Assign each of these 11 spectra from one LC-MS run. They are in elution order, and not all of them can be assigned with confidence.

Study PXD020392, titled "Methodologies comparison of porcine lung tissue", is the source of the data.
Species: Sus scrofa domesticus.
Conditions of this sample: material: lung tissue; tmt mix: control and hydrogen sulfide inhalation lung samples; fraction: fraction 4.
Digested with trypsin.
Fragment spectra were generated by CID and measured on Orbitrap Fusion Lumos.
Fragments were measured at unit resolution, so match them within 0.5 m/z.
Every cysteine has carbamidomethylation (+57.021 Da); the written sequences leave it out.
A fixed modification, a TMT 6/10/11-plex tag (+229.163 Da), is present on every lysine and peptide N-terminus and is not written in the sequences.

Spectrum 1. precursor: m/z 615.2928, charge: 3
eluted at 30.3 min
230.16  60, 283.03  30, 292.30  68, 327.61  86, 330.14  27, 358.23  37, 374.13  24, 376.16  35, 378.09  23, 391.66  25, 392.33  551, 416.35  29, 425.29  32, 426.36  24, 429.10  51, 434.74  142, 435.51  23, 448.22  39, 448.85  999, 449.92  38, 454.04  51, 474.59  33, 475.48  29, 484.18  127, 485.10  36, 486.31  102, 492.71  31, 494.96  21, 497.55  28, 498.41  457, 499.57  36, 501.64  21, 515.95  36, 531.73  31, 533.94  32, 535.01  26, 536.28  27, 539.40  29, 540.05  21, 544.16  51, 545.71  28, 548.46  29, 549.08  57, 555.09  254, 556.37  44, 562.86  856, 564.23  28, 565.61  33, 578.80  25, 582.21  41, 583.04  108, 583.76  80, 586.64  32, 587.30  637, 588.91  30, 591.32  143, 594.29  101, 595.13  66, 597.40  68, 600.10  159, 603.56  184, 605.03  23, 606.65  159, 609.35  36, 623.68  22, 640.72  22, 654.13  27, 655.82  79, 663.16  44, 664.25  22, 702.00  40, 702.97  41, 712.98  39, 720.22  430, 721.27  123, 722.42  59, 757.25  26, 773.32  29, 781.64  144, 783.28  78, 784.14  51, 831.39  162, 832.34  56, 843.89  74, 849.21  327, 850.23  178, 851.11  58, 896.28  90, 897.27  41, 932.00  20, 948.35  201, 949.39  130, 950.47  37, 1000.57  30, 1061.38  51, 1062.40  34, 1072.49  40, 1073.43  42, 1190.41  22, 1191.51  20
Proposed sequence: SHEAEIVEGENHTY
Probability: 99%
Matched peaks: [(283.03, "y2"), (327.61, "b4 2+"), (392.33, "b5 2+"), (448.85, "b6 2+"), (454.04, "b2"), (498.41, "b7 2+"), (555.09, "b13 3+ or a3"), (562.86, "b8 2+"), (583.04, "b3"), (591.32, "b9 2+"), (654.13, "b4"), (663.16, "y5"), (664.25, "y5 isotope"), (720.22, "y6"), (721.27, "y6 isotope"), (781.64, "b12 2+"), (783.28, "b5"), (784.14, "b5 isotope"), (849.21, "y7"), (850.23, "y7 isotope"), (896.28, "b6"), (897.27, "b6 isotope"), (948.35, "y8"), (949.39, "y8 isotope"), (1061.38, "y9"), (1062.40, "y9 isotope"), (1190.41, "y10"), (1191.51, "y10 isotope")]

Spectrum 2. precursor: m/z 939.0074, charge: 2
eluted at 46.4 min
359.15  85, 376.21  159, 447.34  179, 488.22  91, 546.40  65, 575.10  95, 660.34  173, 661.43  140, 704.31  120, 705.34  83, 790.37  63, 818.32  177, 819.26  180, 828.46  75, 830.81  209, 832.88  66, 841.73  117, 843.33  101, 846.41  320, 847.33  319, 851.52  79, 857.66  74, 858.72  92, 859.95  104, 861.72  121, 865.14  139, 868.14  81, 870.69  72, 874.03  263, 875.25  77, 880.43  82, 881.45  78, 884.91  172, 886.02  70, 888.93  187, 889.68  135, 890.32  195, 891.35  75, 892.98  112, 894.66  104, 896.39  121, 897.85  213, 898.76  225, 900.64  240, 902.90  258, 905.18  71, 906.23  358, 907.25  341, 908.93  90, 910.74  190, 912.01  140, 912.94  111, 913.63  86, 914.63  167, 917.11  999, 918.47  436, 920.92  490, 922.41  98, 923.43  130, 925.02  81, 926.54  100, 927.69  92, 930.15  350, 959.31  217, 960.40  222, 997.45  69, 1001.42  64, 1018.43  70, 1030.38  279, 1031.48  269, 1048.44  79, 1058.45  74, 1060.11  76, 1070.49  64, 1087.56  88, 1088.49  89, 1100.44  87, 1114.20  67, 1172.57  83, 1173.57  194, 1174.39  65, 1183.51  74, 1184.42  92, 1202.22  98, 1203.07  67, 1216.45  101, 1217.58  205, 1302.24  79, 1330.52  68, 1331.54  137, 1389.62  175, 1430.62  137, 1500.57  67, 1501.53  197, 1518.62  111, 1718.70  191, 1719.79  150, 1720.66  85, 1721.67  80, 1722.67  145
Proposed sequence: EESENVLGENVAK selected as M+1
Probability: 85%
Runners-up: EESEN[+0.9840]VLGENVAK, probability 10%
Matched peaks (top candidate): [(359.15, "b1 or y1-NH3"), (376.21, "y1"), (447.34, "y2"), (488.22, "b2"), (546.40, "y3"), (575.10, "b3"), (660.34, "y4"), (704.31, "b4"), (790.37, "a5"), (818.32, "b5"), (828.46, "y6-H2O"), (846.41, "y6"), (917.11, "b6"), (930.15, "prec-NH3 2+"), (959.31, "y7"), (1030.38, "b7"), (1058.45, "y8"), (1070.49, "b8-NH3"), (1087.56, "b8"), (1172.57, "y9"), (1216.45, "b9"), (1330.52, "b10")]

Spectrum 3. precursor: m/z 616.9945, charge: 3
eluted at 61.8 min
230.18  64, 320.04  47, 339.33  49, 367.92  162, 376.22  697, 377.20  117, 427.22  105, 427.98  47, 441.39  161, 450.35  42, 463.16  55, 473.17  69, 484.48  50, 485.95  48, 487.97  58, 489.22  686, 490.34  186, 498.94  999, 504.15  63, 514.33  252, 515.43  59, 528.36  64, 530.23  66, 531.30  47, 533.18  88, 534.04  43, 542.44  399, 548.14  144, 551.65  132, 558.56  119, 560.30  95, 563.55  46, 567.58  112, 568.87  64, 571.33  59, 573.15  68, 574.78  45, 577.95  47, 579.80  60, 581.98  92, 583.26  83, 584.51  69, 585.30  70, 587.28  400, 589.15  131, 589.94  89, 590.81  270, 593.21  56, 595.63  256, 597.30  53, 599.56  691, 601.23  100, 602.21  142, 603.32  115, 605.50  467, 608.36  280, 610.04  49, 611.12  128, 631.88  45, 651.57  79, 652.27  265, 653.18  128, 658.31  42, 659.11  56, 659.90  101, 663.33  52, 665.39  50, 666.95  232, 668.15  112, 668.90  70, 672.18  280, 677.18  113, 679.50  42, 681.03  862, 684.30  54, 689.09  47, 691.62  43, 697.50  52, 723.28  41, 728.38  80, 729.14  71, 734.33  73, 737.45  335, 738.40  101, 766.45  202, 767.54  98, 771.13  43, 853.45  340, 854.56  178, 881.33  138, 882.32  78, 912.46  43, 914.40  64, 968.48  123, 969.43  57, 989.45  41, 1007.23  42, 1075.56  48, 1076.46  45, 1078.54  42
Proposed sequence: FHYGFN[+0.9840]SNYLK
Probability: 98%
Matched peaks: [(367.92, "b4 2+"), (376.22, "y1"), (427.22, "y5 2+"), (441.39, "b5 2+"), (489.22, "y2"), (490.34, "y2 isotope"), (498.94, "b6 2+"), (514.33, "b2"), (515.43, "b2 isotope"), (533.18, "b7-H2O 2+"), (542.44, "b7 2+"), (558.56, "y7 2+"), (587.28, "y8 2+"), (599.56, "b8 2+"), (611.12, "prec-H2O 3+"), (652.27, "y3"), (653.18, "y3 isotope"), (677.18, "b3"), (681.03, "b9 2+"), (734.33, "b4"), (766.45, "y4"), (767.54, "y4 isotope"), (853.45, "y5"), (854.56, "y5 isotope"), (881.33, "b5"), (882.32, "b5 isotope"), (968.48, "y6"), (969.43, "y6 isotope")]

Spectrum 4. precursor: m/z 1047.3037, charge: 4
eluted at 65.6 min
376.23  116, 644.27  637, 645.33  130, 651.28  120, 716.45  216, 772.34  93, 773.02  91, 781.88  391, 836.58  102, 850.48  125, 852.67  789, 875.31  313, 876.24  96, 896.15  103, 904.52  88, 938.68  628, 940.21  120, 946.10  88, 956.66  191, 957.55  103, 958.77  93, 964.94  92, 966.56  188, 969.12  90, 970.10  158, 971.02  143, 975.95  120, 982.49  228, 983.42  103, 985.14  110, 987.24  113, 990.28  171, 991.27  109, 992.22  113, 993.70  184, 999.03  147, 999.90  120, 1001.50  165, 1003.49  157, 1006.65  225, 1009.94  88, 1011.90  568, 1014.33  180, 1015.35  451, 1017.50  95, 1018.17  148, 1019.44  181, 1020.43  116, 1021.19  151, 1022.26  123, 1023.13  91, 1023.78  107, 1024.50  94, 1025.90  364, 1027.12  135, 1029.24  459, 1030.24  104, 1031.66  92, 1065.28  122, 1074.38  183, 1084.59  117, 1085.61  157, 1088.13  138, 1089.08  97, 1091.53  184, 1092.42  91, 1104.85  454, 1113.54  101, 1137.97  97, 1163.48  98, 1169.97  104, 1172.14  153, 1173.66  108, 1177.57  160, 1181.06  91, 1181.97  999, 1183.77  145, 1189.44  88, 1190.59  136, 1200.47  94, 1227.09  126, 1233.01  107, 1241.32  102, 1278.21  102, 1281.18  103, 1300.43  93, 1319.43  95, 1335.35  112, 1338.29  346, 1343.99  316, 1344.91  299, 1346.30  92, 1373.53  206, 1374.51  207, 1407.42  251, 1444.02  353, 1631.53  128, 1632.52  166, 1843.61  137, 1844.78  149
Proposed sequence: EGLN[+0.9840]SVIKPTQYKPVPDEEPNATDVEETLER
Probability: 70%
Matched peaks: [(644.27, "b4"), (645.33, "b4 isotope"), (781.88, "b15 3+"), (852.67, "b17 3+"), (875.31, "y7"), (876.24, "y7 isotope"), (938.68, "b19 3+"), (990.28, "y8"), (991.27, "y8 isotope"), (1074.38, "y9-NH3 or b13 2+"), (1091.53, "y9"), (1092.42, "y9 isotope"), (1104.85, "b24 3+"), (1172.14, "b15 2+"), (1181.97, "y27 3+"), (1278.21, "b17 2+"), (1338.29, "b30 3+"), (1373.53, "y12"), (1374.51, "y12 isotope"), (1407.42, "b19 2+"), (1444.02, "y23 2+"), (1631.53, "y14"), (1843.61, "y16"), (1844.78, "y16 isotope")]

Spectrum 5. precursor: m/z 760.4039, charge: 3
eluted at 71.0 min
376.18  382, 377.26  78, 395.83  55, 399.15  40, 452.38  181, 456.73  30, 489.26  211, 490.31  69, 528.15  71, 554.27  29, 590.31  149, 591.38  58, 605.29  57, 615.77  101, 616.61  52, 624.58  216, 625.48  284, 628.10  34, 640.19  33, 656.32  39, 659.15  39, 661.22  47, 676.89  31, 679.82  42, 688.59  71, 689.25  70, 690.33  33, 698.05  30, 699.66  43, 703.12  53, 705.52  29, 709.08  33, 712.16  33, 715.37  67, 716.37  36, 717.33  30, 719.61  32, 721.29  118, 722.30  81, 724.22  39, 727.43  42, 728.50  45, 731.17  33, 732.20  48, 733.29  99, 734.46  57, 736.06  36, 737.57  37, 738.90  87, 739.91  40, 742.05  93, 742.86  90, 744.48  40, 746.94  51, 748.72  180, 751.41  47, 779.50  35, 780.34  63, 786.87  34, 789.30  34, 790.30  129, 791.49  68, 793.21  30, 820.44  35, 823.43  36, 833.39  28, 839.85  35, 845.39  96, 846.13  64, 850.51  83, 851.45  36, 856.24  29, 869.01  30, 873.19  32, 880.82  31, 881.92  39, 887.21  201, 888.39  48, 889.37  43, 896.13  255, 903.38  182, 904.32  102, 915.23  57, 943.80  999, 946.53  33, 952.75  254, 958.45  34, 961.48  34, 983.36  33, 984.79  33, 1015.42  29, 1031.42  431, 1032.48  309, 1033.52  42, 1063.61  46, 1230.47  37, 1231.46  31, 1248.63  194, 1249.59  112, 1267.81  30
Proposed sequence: FEVQGLQPN[+0.9840]GEEMTLK
Probability: 90%
Matched peaks: [(376.18, "y1"), (452.38, "b6 2+"), (489.26, "y2"), (490.31, "y2 isotope"), (590.31, "y3"), (591.38, "y3 isotope"), (605.29, "b3"), (615.77, "y9-H2O 2+"), (624.58, "y9 2+"), (721.29, "y4"), (733.29, "b4"), (734.46, "b4 isotope"), (790.30, "b5"), (791.49, "b5 isotope"), (833.39, "y5-NH3"), (845.39, "b13 2+"), (850.51, "y5"), (851.45, "y5 isotope"), (896.13, "b14 2+"), (903.38, "b6"), (904.32, "b6 isotope"), (952.75, "b15 2+"), (1031.42, "b7"), (1032.48, "b7 isotope"), (1248.63, "y9"), (1249.59, "y9 isotope")]

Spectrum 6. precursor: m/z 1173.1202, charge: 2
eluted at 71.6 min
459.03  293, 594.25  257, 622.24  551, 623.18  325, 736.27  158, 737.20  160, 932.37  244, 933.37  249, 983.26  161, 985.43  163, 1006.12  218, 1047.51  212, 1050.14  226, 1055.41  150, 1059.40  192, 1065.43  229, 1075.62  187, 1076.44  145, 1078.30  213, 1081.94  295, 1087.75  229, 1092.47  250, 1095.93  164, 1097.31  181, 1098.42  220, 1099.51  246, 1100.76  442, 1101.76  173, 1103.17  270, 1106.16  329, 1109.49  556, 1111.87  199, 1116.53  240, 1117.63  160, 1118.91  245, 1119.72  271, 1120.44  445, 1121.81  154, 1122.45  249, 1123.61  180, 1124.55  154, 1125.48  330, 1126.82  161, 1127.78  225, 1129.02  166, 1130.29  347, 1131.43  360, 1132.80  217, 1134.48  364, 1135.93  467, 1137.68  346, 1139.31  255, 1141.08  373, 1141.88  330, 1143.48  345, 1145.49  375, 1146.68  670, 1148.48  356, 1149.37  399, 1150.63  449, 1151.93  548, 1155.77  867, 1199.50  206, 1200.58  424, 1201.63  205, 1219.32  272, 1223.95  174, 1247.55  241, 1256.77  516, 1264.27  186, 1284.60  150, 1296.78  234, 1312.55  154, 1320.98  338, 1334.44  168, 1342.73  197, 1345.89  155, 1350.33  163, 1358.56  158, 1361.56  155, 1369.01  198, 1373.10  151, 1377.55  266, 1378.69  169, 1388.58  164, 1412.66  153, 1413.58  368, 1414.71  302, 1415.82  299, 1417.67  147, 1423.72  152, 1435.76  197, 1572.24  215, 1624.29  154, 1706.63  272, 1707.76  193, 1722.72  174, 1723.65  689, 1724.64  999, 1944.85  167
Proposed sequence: TAGYPNVNVTNFTSSWK selected as M+1
Probability: 25%
Runners-up: TAGYPNVN[+0.9840]VTNFTSSWK, probability 10%; TAGYPN[+0.9840]VNVTNFTSSWK, probability 5%
Matched peaks (top candidate): [(459.03, "b3"), (594.25, "a4"), (622.24, "b4"), (736.27, "y4"), (932.37, "b7"), (1098.42, "y7"), (1145.49, "b9"), (1199.50, "y8"), (1342.73, "b11-H2O"), (1412.66, "y10"), (1722.72, "y13")]

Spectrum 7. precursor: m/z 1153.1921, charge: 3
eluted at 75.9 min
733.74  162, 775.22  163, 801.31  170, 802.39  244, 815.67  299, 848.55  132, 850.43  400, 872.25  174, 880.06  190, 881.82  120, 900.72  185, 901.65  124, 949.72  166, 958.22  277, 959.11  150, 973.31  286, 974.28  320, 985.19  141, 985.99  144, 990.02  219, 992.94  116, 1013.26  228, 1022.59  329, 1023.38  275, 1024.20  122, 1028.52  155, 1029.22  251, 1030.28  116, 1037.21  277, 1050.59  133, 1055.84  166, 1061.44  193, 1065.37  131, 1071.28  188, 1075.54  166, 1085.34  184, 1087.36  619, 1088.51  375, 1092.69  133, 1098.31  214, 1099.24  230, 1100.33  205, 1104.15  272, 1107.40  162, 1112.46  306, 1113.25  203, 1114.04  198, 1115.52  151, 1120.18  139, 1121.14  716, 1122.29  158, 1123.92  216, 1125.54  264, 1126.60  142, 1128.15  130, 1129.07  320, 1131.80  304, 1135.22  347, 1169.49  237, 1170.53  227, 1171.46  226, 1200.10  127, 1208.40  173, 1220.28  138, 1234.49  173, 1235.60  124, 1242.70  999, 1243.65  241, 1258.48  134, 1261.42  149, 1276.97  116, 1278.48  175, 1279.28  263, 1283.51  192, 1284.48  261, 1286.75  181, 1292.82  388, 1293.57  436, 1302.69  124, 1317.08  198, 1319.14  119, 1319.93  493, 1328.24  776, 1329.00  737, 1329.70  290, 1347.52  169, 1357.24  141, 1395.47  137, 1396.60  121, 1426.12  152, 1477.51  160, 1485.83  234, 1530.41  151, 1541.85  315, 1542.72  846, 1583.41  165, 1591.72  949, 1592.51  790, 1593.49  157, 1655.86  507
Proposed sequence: GSGYEMMDHLDYATN[+0.9840]EENPVTAGEQIVQQ selected as M+1
Probability: 35%
Runners-up: GSGYEMMDHLDYATNEEN[+0.9840]PVTAGEQIVQQ selected as M+1, probability 15%; GSGYEMMDHLDYATNEENPVTAGEQIVQQ selected as M+2, probability 10%
Matched peaks (top candidate): [(801.31, "y7"), (850.43, "b13 2+"), (973.31, "y9"), (1087.36, "b17 2+"), (1169.49, "y11"), (1242.70, "b20 2+"), (1283.51, "y12"), (1357.24, "b23 2+"), (1485.83, "b25 2+"), (1541.85, "y14"), (1591.72, "b27 2+"), (1655.86, "b28 2+")]

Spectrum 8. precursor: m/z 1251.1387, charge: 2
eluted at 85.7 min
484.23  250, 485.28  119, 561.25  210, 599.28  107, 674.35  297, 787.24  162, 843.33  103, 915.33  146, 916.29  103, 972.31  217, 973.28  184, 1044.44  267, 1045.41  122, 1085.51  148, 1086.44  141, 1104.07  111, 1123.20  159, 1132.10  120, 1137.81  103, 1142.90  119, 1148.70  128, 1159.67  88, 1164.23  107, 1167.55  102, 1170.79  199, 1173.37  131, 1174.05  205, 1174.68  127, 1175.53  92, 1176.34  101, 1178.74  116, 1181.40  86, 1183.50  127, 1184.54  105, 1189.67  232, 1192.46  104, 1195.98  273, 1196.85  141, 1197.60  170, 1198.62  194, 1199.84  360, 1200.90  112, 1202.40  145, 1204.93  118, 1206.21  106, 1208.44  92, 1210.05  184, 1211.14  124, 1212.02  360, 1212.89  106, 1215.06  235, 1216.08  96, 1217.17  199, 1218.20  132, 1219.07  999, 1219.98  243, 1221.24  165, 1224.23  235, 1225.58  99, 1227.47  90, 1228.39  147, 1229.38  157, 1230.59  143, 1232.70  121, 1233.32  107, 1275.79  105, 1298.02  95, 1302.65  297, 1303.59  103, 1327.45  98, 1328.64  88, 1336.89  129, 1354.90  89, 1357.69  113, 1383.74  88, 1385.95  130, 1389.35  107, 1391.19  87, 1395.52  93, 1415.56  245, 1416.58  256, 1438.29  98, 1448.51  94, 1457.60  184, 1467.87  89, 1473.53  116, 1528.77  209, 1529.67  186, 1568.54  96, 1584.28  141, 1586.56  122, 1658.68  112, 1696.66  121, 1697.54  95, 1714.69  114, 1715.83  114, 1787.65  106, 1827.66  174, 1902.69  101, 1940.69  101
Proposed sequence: AMELLQEEELIEEDDIPVR selected as M+1
Probability: 70%
Runners-up: AMELLQ[+0.9840]EEELIEEDDIPVR, probability 25%
Matched peaks (top candidate): [(484.23, "y4"), (561.25, "b3"), (599.28, "y5"), (674.35, "b4"), (787.24, "b5"), (843.33, "y7"), (915.33, "b6"), (916.29, "b6 isotope"), (972.31, "y8"), (1044.44, "b7"), (1045.41, "b7 isotope"), (1085.51, "y9"), (1173.37, "b8"), (1198.62, "y10"), (1302.65, "b9"), (1303.59, "b9 isotope"), (1327.45, "y11"), (1328.64, "y11 isotope"), (1415.56, "b10"), (1416.58, "b10 isotope"), (1528.77, "b11"), (1529.67, "b11 isotope")]

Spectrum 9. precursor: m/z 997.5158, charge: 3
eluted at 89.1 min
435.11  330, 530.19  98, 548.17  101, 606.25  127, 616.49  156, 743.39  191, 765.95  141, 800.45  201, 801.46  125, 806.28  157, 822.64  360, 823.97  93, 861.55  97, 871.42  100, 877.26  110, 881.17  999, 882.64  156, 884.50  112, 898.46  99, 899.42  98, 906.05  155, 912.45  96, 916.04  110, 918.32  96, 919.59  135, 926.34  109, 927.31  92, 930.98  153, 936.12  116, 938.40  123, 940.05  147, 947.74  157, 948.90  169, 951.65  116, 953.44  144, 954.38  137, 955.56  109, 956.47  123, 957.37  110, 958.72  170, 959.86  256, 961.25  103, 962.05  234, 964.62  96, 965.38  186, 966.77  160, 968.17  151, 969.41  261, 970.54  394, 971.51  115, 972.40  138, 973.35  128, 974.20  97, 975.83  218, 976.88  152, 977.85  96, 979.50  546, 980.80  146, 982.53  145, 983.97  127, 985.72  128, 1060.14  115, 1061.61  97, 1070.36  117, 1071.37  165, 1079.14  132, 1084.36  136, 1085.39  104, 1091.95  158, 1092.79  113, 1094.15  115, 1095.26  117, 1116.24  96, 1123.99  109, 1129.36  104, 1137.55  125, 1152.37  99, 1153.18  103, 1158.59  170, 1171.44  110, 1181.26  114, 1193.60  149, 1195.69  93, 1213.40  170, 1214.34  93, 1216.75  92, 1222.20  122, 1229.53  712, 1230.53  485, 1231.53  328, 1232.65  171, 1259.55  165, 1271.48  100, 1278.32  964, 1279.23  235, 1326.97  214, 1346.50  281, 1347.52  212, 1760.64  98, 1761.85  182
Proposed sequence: GLTELGPSSSAPGFLDPNTLEELPYR selected as M+1
Probability: 90%
Matched peaks: [(435.11, "y3"), (548.17, "y4"), (616.49, "y10 2+"), (743.39, "b5"), (765.95, "b14 2+"), (800.45, "b6"), (801.46, "b6 isotope"), (806.28, "y6"), (822.64, "b15 2+"), (881.17, "y15 2+"), (919.59, "y7 or b17-H2O 2+"), (959.86, "y17 2+"), (985.72, "b18 2+"), (1123.99, "y21 2+"), (1158.59, "b10"), (1229.53, "b11"), (1230.53, "b11 isotope"), (1278.32, "b23 2+"), (1346.50, "y11"), (1347.52, "y11 isotope"), (1760.64, "y15")]

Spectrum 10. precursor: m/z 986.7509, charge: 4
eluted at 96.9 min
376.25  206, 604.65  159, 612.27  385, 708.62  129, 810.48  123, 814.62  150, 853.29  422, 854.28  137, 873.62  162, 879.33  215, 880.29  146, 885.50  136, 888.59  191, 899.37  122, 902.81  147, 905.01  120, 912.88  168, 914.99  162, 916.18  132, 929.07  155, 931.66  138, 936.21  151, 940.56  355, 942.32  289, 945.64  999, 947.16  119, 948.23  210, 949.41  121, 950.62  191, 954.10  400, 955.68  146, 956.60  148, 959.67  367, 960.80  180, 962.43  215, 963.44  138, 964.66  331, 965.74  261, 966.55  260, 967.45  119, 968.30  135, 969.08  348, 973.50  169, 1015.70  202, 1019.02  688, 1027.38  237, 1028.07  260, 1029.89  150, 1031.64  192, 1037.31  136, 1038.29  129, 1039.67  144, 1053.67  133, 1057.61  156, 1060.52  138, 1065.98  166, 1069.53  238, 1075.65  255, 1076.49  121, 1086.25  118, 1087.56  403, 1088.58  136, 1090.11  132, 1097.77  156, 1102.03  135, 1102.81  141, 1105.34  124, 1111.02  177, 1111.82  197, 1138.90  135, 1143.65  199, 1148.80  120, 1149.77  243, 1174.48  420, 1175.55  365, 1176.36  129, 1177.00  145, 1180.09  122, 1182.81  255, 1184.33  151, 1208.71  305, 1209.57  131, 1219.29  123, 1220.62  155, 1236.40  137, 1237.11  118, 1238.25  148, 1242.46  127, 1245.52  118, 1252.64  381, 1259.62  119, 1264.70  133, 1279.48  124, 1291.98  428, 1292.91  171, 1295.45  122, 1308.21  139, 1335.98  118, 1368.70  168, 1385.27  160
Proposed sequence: AVLSPGSVFSPGSGSSFLFPPAESLSPEEPGSPPGWR selected as M+1
Probability: 90%
Matched peaks: [(612.27, "y5"), (853.29, "y8"), (854.28, "y8 isotope"), (940.56, "b8"), (945.64, "y18 2+"), (954.10, "b18 2+"), (1019.02, "y19 2+"), (1069.53, "b9-H2O"), (1075.65, "y20 2+"), (1087.56, "b9"), (1088.58, "b9 isotope"), (1174.48, "b10"), (1175.55, "b10 isotope"), (1208.71, "y11"), (1209.57, "y11 isotope"), (1264.70, "y24 2+"), (1295.45, "y12"), (1308.21, "y25 2+"), (1385.27, "y27 2+")]

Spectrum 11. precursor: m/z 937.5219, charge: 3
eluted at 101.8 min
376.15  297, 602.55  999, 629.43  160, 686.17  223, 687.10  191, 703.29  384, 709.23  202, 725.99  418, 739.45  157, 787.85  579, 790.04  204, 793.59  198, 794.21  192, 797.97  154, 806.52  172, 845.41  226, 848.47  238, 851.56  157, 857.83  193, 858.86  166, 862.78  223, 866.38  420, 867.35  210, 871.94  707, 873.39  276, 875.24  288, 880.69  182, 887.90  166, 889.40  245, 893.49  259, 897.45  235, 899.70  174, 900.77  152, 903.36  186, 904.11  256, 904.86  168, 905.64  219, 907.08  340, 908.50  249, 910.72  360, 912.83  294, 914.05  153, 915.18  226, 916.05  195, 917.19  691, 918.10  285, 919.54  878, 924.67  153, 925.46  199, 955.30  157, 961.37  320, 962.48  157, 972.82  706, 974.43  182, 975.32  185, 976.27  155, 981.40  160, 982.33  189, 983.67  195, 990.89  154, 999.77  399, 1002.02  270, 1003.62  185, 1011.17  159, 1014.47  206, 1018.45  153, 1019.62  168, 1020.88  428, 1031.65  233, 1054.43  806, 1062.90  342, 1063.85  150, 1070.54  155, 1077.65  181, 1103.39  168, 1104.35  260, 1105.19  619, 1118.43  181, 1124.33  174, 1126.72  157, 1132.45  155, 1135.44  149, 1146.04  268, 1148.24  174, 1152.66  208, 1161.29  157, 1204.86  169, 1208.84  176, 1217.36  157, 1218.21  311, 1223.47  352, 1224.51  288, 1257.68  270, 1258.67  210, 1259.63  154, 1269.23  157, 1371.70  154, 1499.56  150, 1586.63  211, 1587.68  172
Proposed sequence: QWITLDTGILESPFIYTPEK selected as M+1
Probability: 98%
Matched peaks: [(376.15, "y1"), (602.55, "y3"), (703.29, "y4"), (866.38, "y5"), (867.35, "y5 isotope"), (907.08, "b14-H2O 2+"), (972.82, "b15 2+"), (1054.43, "b16 2+"), (1126.72, "y7"), (1223.47, "y8"), (1224.51, "y8 isotope"), (1257.68, "b9"), (1258.67, "b9 isotope"), (1586.63, "b12"), (1587.68, "b12 isotope")]